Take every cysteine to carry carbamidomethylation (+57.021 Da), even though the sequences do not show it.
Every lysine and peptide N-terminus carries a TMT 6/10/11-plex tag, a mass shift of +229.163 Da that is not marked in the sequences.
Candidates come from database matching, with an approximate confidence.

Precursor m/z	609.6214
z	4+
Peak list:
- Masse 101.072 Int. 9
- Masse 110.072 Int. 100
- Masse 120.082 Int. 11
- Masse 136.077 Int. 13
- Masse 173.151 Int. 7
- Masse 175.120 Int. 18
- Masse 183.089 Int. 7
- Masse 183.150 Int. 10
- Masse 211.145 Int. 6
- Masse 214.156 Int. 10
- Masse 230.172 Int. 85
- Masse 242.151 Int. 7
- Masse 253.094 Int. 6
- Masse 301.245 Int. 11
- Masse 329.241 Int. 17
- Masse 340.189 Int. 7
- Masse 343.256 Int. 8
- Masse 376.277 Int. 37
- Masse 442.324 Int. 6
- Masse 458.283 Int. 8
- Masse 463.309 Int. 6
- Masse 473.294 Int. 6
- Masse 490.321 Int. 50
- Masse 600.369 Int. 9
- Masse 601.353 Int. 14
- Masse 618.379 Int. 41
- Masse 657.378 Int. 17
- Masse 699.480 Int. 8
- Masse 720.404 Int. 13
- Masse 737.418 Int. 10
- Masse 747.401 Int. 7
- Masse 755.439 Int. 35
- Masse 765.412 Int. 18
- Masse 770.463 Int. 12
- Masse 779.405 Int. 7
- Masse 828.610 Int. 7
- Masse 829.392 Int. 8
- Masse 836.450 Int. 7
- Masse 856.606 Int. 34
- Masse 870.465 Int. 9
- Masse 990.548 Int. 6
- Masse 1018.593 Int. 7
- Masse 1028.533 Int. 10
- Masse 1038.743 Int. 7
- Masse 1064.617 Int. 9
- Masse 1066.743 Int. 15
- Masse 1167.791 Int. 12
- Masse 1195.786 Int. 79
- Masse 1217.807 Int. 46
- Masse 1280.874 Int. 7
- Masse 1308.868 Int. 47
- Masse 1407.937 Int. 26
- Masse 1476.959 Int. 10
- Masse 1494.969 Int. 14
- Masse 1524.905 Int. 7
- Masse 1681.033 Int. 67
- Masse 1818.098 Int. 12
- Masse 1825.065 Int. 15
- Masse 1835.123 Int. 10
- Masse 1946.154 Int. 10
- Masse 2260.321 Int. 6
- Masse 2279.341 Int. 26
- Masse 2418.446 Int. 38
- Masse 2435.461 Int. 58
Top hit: VLGKPIEIVSADHQNK, 99%
Modifications: only the fixed ones; Formula: C101[13C]12H190N25[15N]3O30; From protein: ABC transporter substrate-binding protein (H16_A3660, Q0K5K4); Residues: 66-81; Organism: Cupriavidus necator; Measured neutral mass: 2434.456 Da; Residues the ladder does not order: G3-K4, P5-I6
Fragment matches: 376.277 -> y_1, 490.321 -> y_2, 618.379 -> y_3, 755.439 -> y_4, 870.465 -> y_5, 1028.533 -> y_7, 329.241 -> b_1, 442.324 -> b_2, 856.606 -> b_4, 1066.743 -> b_6, 1195.786 -> b_7, 1308.868 -> b_8, 1407.937 -> b_9, 1494.969 -> b_10, 1681.033 -> b_12, 1818.098 -> b_13, 1946.154 -> b_14, 473.294 -> y_2-NH3, 600.369 -> y_3-H2O, 601.353 -> y_3-NH3, 1476.959 -> b_10-H2O, 301.245 -> a_1, 828.610 -> a_4, 1038.743 -> a_6, 1167.791 -> a_7, 1280.874 -> a_8, 2435.461 -> precursor, 183.150 -> PI-CO internal, 211.145 -> PI internal, 253.094 -> DH internal, 340.189 -> PIE internal, 101.072 -> imm(Q), 110.072 -> imm(H), 230.172 -> intact tag

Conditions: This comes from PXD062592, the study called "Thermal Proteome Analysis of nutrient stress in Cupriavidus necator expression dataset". Taxon: Cupriavidus necator H16. The sample: strain: H16; material: cells. Digest: trypsin. Which instrument? Q Exactive. Fragment peaks have been charge-reduced to 1+ wherever their charge could be determined.